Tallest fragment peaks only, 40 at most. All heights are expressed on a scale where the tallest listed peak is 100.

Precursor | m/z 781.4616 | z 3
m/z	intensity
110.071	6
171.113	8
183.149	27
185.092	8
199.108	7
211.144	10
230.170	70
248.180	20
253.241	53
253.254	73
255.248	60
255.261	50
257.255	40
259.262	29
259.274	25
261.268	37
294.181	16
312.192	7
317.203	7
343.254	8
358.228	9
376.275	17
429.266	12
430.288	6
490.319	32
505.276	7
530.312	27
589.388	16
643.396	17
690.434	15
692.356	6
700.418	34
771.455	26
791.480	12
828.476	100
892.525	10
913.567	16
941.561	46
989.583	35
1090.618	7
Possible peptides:
  [+229.1629]-QATLGAGLPITTPTTTVNK[+229.1629] (99%)
Theoretical neutral mass: 2341.3623 Da | Share of listed intensity explained: 56% | Precursor neutral mass: 2341.363 Da
Annotated peaks:
110.071	6	?
171.113	8	int LG
183.149	27	int LP-CO
185.092	8	?
199.108	7	int TP
211.144	10	int LP
230.170	70	whole tag
248.180	20	?
253.241	53	?
253.254	73	?
255.248	60	?
255.261	50	?
257.255	40	?
259.262	29	?
259.274	25	?
261.268	37	?
294.181	16	int PIT-H2O
312.192	7	int PIT
317.203	7	?
343.254	8	?
358.228	9	b1
376.275	17	y1
429.266	12	b2
430.288	6	?
490.319	32	y2
505.276	7	?
530.312	27	b3
589.388	16	y3
643.396	17	b4
690.434	15	y4
692.356	6	?
700.418	34	b5
771.455	26	b6
791.480	12	y5
828.476	100	b7
892.525	10	y6
913.567	16	a8
941.561	46	b8
989.583	35	y7
1090.618	7	?

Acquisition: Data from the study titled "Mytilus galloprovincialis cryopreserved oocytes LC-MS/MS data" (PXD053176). The origin of the sample is Mytilus galloprovincialis. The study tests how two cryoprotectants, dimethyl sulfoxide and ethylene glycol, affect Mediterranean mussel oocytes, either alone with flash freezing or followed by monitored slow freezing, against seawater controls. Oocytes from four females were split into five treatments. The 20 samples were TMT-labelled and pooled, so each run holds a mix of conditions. The sample: material: oocytes; multiplexed conditions: seawater control, DMSO 1.5 M, ethylene glycol 1.5 M, each cryoprotectant with flash freezing or monitored slow freezing; fraction: 7. The peptides result from digestion with trypsin. Instrument = LTQ Orbitrap Elite.